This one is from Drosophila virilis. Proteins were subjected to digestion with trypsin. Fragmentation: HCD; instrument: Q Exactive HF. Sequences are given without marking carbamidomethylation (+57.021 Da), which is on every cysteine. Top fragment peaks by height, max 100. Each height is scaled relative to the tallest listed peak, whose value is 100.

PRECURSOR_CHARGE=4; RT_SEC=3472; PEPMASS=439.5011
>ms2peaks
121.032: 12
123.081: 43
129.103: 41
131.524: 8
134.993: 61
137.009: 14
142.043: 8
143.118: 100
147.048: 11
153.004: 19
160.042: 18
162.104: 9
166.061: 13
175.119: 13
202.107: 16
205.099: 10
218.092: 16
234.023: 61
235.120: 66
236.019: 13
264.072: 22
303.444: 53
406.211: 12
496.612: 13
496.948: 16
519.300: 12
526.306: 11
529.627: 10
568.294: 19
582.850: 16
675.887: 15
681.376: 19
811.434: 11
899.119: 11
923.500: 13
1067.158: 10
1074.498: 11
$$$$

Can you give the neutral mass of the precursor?
Using (m/z − 1.00728) × 4, the mass is 1753.975 Da.

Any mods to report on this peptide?
No.

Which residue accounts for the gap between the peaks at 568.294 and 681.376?
The step is 113.082; leucine or isoleucine (L/I) has residue mass 113.084 and matches it.

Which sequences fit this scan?
GLPHWLKLELQQHR, probability 99%

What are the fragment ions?
143.118 [a2], 681.376 [y5], 568.294 [y4], 582.850 [y9 2+], 496.948 [y11 3+ isotope], 675.887 [y10 2+], 175.119 [y1], 496.612 [y11 3+], 923.500 [y7], 526.306 [y8 2+]